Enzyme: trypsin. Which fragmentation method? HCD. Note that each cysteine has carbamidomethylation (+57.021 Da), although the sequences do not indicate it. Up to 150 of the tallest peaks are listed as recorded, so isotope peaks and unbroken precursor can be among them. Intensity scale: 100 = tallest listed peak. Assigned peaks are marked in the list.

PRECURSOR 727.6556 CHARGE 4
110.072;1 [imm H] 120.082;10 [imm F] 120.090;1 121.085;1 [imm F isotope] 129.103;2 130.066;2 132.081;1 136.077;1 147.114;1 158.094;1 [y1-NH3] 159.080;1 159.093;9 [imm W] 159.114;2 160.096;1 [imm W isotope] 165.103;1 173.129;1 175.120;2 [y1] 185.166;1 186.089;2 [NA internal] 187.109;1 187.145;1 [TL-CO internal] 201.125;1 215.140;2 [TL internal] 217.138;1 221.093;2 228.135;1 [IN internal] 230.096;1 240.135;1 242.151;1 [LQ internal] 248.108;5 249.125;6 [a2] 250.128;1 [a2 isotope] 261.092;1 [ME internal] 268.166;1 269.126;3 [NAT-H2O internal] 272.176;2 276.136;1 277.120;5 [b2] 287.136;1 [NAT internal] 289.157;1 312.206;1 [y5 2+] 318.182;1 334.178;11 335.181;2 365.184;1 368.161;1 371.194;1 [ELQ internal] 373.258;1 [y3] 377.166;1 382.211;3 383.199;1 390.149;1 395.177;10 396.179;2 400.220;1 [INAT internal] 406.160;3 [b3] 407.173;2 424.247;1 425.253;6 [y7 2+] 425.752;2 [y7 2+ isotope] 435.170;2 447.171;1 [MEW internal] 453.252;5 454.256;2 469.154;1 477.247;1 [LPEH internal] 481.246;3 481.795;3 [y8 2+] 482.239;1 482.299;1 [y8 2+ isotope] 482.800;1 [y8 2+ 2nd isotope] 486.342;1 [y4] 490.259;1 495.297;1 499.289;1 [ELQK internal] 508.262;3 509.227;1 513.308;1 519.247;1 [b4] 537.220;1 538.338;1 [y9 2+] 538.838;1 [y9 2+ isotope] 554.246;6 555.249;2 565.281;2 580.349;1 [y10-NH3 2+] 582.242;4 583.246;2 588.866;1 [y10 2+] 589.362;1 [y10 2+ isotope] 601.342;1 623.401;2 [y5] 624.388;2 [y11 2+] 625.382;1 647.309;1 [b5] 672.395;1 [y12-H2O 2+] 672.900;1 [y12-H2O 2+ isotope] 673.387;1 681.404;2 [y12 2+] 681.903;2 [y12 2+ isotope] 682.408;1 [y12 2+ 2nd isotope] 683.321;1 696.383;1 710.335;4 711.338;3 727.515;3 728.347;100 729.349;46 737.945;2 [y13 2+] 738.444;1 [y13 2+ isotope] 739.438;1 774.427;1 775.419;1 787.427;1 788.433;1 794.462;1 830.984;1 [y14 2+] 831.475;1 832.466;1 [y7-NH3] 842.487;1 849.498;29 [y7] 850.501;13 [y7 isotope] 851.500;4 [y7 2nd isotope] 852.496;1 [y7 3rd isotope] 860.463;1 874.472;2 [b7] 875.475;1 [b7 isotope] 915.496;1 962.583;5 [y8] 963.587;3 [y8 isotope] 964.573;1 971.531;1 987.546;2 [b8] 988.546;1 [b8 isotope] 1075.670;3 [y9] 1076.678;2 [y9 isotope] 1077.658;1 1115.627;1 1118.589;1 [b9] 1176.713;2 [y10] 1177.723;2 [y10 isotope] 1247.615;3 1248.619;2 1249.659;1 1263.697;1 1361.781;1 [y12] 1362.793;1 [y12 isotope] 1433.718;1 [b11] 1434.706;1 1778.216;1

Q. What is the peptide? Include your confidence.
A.
1) FEELQKVLMEWINATLLPEHIVVR [99%]